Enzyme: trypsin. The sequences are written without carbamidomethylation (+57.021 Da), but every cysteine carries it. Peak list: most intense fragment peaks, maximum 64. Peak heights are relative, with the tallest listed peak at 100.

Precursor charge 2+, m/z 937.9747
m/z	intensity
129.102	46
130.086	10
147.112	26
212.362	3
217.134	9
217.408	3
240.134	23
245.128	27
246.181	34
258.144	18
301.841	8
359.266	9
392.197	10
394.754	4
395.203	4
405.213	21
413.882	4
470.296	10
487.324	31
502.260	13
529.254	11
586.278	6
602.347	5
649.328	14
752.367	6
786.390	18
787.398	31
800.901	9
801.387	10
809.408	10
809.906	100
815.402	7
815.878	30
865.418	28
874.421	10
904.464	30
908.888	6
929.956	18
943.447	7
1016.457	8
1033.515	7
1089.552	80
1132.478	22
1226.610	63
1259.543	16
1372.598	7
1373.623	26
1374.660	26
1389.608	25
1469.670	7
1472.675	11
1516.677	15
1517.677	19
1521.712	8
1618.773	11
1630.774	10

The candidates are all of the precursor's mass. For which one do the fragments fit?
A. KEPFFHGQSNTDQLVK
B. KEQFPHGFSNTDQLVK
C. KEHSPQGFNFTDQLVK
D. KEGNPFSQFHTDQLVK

A, peptide KEPFFHGQSNTDQLVK. A count of matched b and y ions gives 14 for A, 10 for B, 10 for C and 9 for D.

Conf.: 0.99
Annotation: 129.102 (y1-H2O), 130.086 (y1-NH3), 147.112 (y1), 217.134 (internal PF-CO), 240.134 (b2-H2O), 245.128 (internal PF), 246.181 (y2), 258.144 (b2), 359.266 (y3), 392.197 (internal PFF), 470.296 (y4-NH3), 487.324 (y4), 502.260 (b4), 529.254 (internal PFFH), 586.278 (internal PFFHG), 602.347 (y5), 649.328 (b5), 752.367 (y13-NH3²⁺), 786.390 (b6), 800.901 (y14-NH3²⁺), 809.408 (y14²⁺), 865.418 (y15-NH3²⁺), 904.464 (y8), 1089.552 (y10), 1226.610 (y11), 1516.677 (b13), 1517.677 (b13 M+1)